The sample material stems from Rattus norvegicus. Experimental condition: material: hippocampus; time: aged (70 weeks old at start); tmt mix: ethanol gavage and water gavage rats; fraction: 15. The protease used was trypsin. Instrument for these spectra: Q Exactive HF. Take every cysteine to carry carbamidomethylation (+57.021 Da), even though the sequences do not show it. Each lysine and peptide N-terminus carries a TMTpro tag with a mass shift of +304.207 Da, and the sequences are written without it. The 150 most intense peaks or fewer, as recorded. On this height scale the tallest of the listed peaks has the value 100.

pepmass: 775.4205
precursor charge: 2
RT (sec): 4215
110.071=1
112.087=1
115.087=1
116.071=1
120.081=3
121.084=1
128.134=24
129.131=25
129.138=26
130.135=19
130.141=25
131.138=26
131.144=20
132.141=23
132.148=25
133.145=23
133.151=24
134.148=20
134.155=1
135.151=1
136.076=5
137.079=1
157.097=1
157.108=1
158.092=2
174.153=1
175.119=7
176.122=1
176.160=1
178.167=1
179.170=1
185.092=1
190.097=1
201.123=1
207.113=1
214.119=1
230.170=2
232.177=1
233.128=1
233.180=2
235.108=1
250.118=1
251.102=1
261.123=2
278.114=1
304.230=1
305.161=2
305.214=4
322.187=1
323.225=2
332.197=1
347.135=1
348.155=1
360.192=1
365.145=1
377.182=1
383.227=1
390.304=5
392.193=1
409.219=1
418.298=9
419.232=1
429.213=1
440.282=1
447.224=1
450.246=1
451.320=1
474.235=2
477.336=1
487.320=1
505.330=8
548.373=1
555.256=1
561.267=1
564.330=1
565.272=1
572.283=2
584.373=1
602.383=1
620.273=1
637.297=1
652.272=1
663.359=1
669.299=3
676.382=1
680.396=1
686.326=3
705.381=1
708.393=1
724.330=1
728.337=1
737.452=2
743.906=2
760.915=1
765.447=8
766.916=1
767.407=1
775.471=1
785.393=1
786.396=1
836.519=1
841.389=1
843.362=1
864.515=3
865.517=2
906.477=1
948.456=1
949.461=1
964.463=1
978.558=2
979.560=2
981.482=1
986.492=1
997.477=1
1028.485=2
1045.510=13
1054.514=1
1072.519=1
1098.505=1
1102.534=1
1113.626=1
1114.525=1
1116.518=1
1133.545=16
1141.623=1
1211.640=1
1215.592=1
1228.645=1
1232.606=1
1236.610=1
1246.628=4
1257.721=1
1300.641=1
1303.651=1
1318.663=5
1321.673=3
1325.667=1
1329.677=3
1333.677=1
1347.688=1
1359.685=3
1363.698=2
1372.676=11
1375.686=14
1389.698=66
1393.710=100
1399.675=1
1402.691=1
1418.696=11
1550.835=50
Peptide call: LSPYVNYSFR - almost certain, 99%
Chemical formula: C67[13C]7H109N15[15N]2O19; Precursor error: +0.2 ppm; Share of listed intensity explained: 54%; Bonds covered: 9 of 9; Neutral mass: 1548.826 Da
Explained peaks: 112.087 immonium R-NH3; 120.081 immonium F; 121.084 immonium F+i; 128.134 reporter ion; 129.131 reporter ion; 129.138 reporter ion; 130.135 reporter ion; 130.141 reporter ion; 131.138 reporter ion; 131.144 reporter ion; 132.141 reporter ion; 132.148 reporter ion; 133.145 reporter ion; 133.151 reporter ion; 134.148 reporter ion; 134.155 reporter ion; 135.151 reporter ion; 136.076 immonium Y; 137.079 immonium Y+i; 157.108 y(1)-H2O; 158.092 y(1)-NH3; 175.119 y(1); 176.122 y(1)+i; 305.161 y(2)-NH3; 305.214 tag ion; 322.187 y(2); 347.135 internal-NYS-H2O; 348.155 internal-SPY; 360.192 internal-PYV; 365.145 internal-NYS; 377.182 internal-YVN; 390.304 a(1); 392.193 y(3)-NH3; 409.219 y(3); 418.298 b(1); 447.224 internal-SPYV; 474.235 internal-PYVN; 477.336 a(2); 487.320 b(2)-H2O; 505.330 b(2); 555.256 y(4)-NH3; 572.283 y(4); 584.373 b(3)-H2O; 602.383 b(3); 637.297 internal-PYVNY; 669.299 y(5)-NH3; 686.326 y(5); 724.330 internal-PYVNYS; 737.452 a(4); 765.447 b(4); 785.393 y(6); 836.519 a(5); 864.515 b(5); 865.517 b(5)+i; 948.456 y(7); 978.558 b(6); 979.560 b(6)+i; 1028.485 y(8)-NH3; 1045.510 y(8); 1113.626 a(7); 1114.525 y(9)-H2O; 1141.623 b(7); 1228.645 b(8)